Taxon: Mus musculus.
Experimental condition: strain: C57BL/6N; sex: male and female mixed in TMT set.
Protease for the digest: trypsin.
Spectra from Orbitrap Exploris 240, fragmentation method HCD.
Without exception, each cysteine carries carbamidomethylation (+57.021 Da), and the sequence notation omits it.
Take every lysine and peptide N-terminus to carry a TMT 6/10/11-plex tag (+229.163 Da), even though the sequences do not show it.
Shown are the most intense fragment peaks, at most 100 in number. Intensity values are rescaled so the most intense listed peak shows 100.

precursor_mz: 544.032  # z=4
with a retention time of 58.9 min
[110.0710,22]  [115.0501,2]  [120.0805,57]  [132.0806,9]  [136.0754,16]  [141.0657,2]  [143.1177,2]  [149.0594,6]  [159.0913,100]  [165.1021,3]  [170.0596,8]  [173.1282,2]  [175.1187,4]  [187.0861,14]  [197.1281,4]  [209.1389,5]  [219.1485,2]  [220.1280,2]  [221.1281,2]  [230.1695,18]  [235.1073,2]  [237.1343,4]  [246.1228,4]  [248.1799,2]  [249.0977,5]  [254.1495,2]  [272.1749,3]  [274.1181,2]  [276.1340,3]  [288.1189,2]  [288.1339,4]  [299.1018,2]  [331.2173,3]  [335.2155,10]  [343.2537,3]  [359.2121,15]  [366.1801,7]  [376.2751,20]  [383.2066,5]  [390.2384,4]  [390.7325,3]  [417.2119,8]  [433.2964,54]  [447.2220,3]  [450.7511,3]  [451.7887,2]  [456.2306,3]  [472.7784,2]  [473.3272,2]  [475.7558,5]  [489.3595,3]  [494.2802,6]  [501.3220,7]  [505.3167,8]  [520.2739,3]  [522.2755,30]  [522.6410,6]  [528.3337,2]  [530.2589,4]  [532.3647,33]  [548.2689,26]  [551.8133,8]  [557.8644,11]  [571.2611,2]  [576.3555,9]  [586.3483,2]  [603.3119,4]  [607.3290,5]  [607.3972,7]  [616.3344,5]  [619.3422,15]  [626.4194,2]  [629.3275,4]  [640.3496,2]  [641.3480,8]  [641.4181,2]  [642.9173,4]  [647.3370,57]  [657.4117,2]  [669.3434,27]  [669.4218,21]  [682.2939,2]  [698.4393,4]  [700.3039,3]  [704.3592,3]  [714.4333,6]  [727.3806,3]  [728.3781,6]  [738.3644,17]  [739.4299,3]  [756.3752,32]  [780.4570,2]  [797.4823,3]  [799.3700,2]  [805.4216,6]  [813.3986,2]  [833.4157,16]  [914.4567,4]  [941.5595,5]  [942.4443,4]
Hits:
1) EYFSWEGTFQHVGK - near certain
Formula: C97[13C]8H147N21[15N]2O27; Calculated mass: 2172.1046 Da; Matched intensity: 60%; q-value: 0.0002; Protein: Elongation factor 1-gamma (Eef1g, Q9D8N0); Protein positions: 415-428; Order not fixed by the main ion series: G7-T8
Peak identities:
- H immonium, 110.0710
- F immonium, 120.0805
- Y immonium, 136.0754
- W immonium, 159.0913
- int(HV-CO), 209.1389
- intact tag, 230.1695
- int(FS), 235.1073
- int(HV), 237.1343
- int(SW-CO), 246.1228
- int(SW), 274.1181
- int(FQ), 276.1340
- int(EGT), 288.1189
- a(1), 331.2173
- y(4)^2+, 335.2155
- b(1), 359.2121
- y(1), 376.2751
- y(5)-NH3^2+, 390.7325
- y(2), 433.2964
- y(6)^2+, 472.7784
- a(2), 494.2802
- b(2), 522.2755
- y(3), 532.3647
- y(8)^2+, 551.8133
- y(9)-H2O^2+, 607.3290
- y(9)^2+, 616.3344
- a(3), 641.3480
- b(3), 669.3434
- y(4), 669.4218
- a(4), 728.3781
- b(4)-H2O, 738.3644
- b(4), 756.3752
- y(5)-NH3, 780.4570
- y(5), 797.4823